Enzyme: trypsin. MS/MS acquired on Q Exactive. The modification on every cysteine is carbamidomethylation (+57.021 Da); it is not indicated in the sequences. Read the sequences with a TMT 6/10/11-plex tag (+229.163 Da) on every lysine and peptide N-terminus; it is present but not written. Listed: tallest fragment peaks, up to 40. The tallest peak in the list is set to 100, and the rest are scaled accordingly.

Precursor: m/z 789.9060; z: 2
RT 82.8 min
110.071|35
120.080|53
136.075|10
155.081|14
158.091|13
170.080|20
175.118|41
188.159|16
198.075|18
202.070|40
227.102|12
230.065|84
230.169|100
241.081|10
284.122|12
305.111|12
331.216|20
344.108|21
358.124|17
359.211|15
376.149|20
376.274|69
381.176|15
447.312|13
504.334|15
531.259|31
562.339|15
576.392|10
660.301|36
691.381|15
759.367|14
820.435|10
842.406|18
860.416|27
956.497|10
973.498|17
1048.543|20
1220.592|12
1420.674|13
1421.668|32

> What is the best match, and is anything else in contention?
#1 EGDEVTLICSAR - very strong

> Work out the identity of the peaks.
158.091 y1-NH3, 175.118 y1, 230.169 intact tag, 331.216 a1, 359.211 b1, 531.259 b3, 660.301 b4, 759.367 b5, 820.435 y7, 842.406 b6-H2O, 860.416 b6, 973.498 b7, 1048.543 y9, 1220.592 y11

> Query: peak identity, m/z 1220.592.
m/z 1220.592 represents y11, namely the last 11 residues (GDEVTLICSAR), charge 1+.